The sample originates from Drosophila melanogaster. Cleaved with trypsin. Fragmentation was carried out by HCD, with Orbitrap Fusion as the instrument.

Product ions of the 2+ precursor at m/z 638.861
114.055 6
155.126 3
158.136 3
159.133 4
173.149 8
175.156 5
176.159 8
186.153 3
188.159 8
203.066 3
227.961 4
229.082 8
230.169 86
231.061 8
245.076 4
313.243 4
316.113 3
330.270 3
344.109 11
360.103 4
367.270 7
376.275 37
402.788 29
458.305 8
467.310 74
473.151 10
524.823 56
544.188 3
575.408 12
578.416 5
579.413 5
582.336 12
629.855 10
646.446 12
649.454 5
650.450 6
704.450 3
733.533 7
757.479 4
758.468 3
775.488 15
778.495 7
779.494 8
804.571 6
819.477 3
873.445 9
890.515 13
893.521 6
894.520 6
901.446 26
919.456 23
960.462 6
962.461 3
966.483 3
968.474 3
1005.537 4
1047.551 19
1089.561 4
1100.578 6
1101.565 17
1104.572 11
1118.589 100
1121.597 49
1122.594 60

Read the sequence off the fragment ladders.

The precursor has m/z 638.861 and charge 2+, which gives a neutral mass of 1275.707 Da.

y ladder from the C-terminus, baseline water + proton = 19.018:
y1 376.275: +357.257 = K(+229.16)
y2 733.533: +357.258 = K(+229.16)
y3 804.571: +71.038 = A
From the last y ion to the intact peptide (MH+): 472.14 = unidentified residues

From a start of one proton (1.007), the b ions read from the N-terminal end:
b1 114.055: +113.048 = A with the terminal +42.01
b2 229.082: +115.027 = D
b3 344.109: +115.027 = D
b4 473.151: +129.042 = E
b5 544.188: +71.037 = A
b6 901.446: +357.258 = K(+229.16)
Step from the final b ion to the whole peptide (MH+ - H2O): 357.26 = K(+229.16)

The peptide comes out as [Acetyl]-ADDEAK[TMT6plex]K[TMT6plex], calculated mass 1275.708 Da.

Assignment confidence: secure
Peak labels:
- 376.275: y1
- 733.533: y2
- 804.571: y3
- 467.310: y4^2
- 524.823: y5^2
- 582.336: y6^2
- 114.055: b1
- 229.082: b2
- 344.109: b3
- 473.151: b4
- 544.188: b5
- 901.446: b6
- 458.305: y4-H2O^2
- 316.113: a3
- 873.445: a6
- 629.855: prec-H2O^2
- 360.103: internal DDE
- 230.169: tag ion